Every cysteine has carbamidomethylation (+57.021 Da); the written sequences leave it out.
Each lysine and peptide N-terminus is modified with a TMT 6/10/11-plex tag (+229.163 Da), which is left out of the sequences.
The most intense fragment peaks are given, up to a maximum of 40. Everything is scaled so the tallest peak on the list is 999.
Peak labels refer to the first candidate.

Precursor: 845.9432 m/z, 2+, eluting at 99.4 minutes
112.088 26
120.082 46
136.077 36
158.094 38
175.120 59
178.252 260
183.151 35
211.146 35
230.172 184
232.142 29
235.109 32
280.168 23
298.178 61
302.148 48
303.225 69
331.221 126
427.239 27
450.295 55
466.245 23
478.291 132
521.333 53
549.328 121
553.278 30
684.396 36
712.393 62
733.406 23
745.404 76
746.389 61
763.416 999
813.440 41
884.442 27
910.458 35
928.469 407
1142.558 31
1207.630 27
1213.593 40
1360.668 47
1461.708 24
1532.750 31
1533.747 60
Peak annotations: 175.12 y1 +R; 232.14 y2 +G; 466.25 y4 +FS; 553.28 y5 +S; 763.42 y7 +PL; 1142.56 y10 +YTD; 1213.59 y11 +A; 1360.67 y12 +F; 331.22 b1 +T; 478.29 b2 +F; 549.33 b3 +A; 712.39 b4 +Y; 813.44 b5 +T; 928.47 b6 +D; 158.09 y1-NH3; 302.15 y3-NH3; 745.40 y7-H2O; 746.39 y7-NH3; 910.46 b6-H2O; 1207.63 b9-H2O; 303.23 a1; 450.30 a2; 521.33 a3; 684.40 a4; 183.15 int. PL-CO; 211.15 int. PL; 235.11 int. AY; 280.17 int. PLS-H2O; 298.18 int. PLS; 112.09 imm. R-NH3; 120.08 imm. F; 136.08 imm. Y; 230.17 cleaved tag
Top hit: TFAYTDPLSFSGR
Match confidence: confident, 99%
Molecular formula: C75[13C]4H116N17[15N]O23
Precursor mass error: +9.1 ppm
Intensity explained: 87%
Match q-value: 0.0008
Protein: Phosphonate ABC transporter, periplasmic phosphonate-binding protein (Dhaf_1232, B8G174)
Protein positions: 172-184
Protein's organism: Desulfitobacterium hafniense

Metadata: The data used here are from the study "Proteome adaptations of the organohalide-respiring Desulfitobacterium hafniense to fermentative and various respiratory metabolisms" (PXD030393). The sample under study is from Desulfitobacterium hafniense DCB-2. Recorded for this sample: strain: DCB-2; material: cells; extract: OFF-Gel peptide fraction; fraction: 06. Proteins were cut into peptides with trypsin. MS/MS on Orbitrap Fusion Lumos, fragmentation by HCD.